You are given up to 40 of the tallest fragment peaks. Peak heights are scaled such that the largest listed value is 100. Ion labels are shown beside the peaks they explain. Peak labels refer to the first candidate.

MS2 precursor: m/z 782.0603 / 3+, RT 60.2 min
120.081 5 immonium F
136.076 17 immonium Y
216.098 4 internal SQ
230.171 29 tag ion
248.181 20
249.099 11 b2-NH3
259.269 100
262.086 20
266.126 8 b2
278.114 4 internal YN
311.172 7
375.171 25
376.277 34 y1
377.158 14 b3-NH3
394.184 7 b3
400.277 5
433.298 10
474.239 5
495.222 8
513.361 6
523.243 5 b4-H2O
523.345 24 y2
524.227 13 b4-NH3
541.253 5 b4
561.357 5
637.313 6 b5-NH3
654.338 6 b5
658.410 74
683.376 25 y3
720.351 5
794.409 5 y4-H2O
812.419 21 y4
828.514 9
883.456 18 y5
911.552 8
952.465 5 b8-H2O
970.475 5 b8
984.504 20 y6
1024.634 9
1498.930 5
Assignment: QHQFITSQYNITAEC[+57.0215]FK[+229.1629], 99%
Modifications: carbamidomethylation on C15 and a TMT 6/10/11-plex tag on K17; Elemental formula: C102[13C]4H159N26[15N]O31S; Error: +3.0 ppm; Cleavages seen: 11 of 16; Taxon: Bacillus subtilis

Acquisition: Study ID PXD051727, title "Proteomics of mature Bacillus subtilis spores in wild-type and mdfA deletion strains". The sample analysed here came from Bacillus subtilis PY79. The sample: strain: PY79; material: mature spores; extract: high pH reversed-phase peptide fraction; fraction: 5. Digest: trypsin. Analysis was carried out on Orbitrap Fusion.